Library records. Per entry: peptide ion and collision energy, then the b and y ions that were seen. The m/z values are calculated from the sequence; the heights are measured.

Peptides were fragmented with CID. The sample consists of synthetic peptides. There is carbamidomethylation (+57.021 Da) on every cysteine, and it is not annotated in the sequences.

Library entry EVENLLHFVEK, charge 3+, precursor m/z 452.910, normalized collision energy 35
(330.179, 24) = y5²⁺,
(386.721, 49) = y6²⁺,
(443.263, 61) = y7²⁺,
(491.753, 15) = b8²⁺,
(500.285, 100) = y8²⁺,
(522.292, 2) = y4,
(564.806, 78) = y9²⁺

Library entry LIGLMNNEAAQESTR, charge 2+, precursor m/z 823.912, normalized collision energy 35
(276.167, 13) = y2,
(284.197, 13) = b3,
(363.199, 27) = y3,
(381.691, 3) = y7²⁺,
(397.281, 8) = b4,
(492.241, 47) = y4,
(528.321, 10) = b5,
(560.255, 3) = y10²⁺,
(620.300, 62) = y5,
(625.775, 20) = y11²⁺,
(642.364, 13) = b6,
(682.317, 11) = y12²⁺,
(691.337, 80) = y6,
(710.828, 43) = y13²⁺,
(756.407, 8) = b7,
(762.374, 94) = y7,
(767.370, 19) = y14²⁺,
(885.450, 16) = b8,
(891.417, 44) = y8,
(956.487, 12) = b9,
(1005.460, 48) = y9,
(1027.524, 14) = b10,
(1119.503, 100) = y10,
(1155.583, 16) = b11,
(1250.543, 87) = y11,
(1284.625, 14) = b12,
(1363.627, 3) = y12,
(1371.657, 5) = b13,
(1420.649, 28) = y13,
(1472.705, 4) = b14

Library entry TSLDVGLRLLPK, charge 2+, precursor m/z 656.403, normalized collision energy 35
(244.166, 29) = y2,
(357.250, 3) = y3,
(417.198, 9) = b4,
(421.740, 2) = b8²⁺,
(448.308, 17) = y8²⁺,
(470.334, 3) = y4,
(478.282, 2) = b9²⁺,
(505.821, 4) = y9²⁺,
(516.266, 3) = b5,
(534.824, 1) = b10²⁺,
(562.364, 12) = y10²⁺,
(573.288, 2) = b6,
(583.351, 1) = b11²⁺,
(605.880, 5) = y11²⁺,
(626.435, 7) = y5,
(686.372, 1) = b7,
(739.519, 4) = y6,
(796.540, 24) = y7,
(842.473, 6) = b8,
(895.609, 20) = y8,
(955.557, 9) = b9,
(1010.636, 8) = y9,
(1068.641, 100) = b10,
(1123.720, 2) = y10

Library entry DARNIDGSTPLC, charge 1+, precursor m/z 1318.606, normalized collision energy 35
(457.215, 2) = b4,
(570.299, 30) = b5,
(685.326, 100) = b6,
(829.380, 1) = b8,
(930.428, 4) = b9,
(1132.542, 4) = y10,
(1140.564, 10) = b11,
(1203.579, 76) = y11

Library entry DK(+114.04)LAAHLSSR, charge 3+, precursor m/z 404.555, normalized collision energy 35
(262.151, 3) = y2,
(300.167, 16) = y5²⁺,
(335.685, 17) = y6²⁺,
(349.183, 19) = y3,
(358.172, 11) = b2,
(371.204, 37) = y7²⁺,
(375.698, 10) = b6²⁺,
(427.746, 100) = y8²⁺,
(432.240, 6) = b7²⁺,
(462.267, 24) = y4,
(471.256, 6) = b3,
(542.293, 1) = b4,
(548.815, 43) = y9²⁺,
(599.326, 3) = y5,
(613.330, 3) = b5,
(670.363, 3) = y6,
(741.400, 1) = y7

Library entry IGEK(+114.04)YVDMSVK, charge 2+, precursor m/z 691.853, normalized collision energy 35
(246.181, 4) = y2,
(300.155, 6) = b3,
(333.213, 14) = y3,
(464.254, 62) = y4,
(525.750, 1) = b8²⁺,
(542.293, 68) = b4,
(569.266, 7) = b9²⁺,
(579.281, 58) = y5,
(606.800, 21) = y9²⁺,
(618.800, 2) = b10²⁺,
(635.311, 100) = y10²⁺,
(678.349, 40) = y6,
(705.357, 15) = b5,
(804.425, 29) = b6,
(841.412, 91) = y7,
(919.452, 37) = b7,
(1050.492, 10) = b8,
(1083.550, 20) = y8,
(1137.525, 5) = b9,
(1212.593, 3) = y9,
(1236.593, 13) = b10,
(1269.614, 5) = y10

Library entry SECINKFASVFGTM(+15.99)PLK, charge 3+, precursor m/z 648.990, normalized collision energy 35
(217.082, 4) = b2,
(252.646, 2) = y4²⁺,
(260.197, 2) = y2,
(331.681, 3) = y6²⁺,
(357.250, 23) = y3,
(377.113, 10) = b3,
(405.215, 24) = y7²⁺,
(440.205, 13) = b7²⁺,
(454.749, 10) = y8²⁺,
(475.724, 6) = b8²⁺,
(490.197, 15) = b4,
(498.265, 10) = y9²⁺,
(504.285, 11) = y4,
(519.240, 11) = b9²⁺,
(568.774, 47) = b10²⁺,
(604.240, 9) = b5,
(605.333, 27) = y5,
(607.318, 14) = y11²⁺,
(642.308, 8) = b11²⁺,
(662.354, 76) = y6,
(670.819, 4) = b12²⁺,
(671.365, 4) = y12²⁺,
(721.343, 12) = b13²⁺,
(728.387, 22) = y13²⁺,
(732.334, 16) = b6,
(784.929, 15) = y14²⁺,
(794.860, 21) = b14²⁺,
(809.423, 100) = y7,
(843.387, 6) = b15²⁺,
(864.944, 24) = y15²⁺,
(879.403, 12) = b7,
(899.929, 48) = b16²⁺,
(908.491, 12) = y8,
(929.466, 2) = y16²⁺,
(950.440, 12) = b8,
(995.523, 6) = y9,
(1037.472, 7) = b9,
(1066.560, 1) = y10,
(1136.541, 9) = b10

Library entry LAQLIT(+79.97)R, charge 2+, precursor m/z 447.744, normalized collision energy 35
(175.119, 9) = y1,
(185.128, 34) = b2,
(313.187, 44) = b3,
(356.133, 100) = y2,
(391.202, 12) = y6²⁺,
(426.271, 38) = b4,
(469.217, 36) = y3,
(539.355, 18) = b5,
(582.301, 67) = y4,
(710.360, 9) = y5,
(720.369, 2) = b6,
(781.397, 12) = y6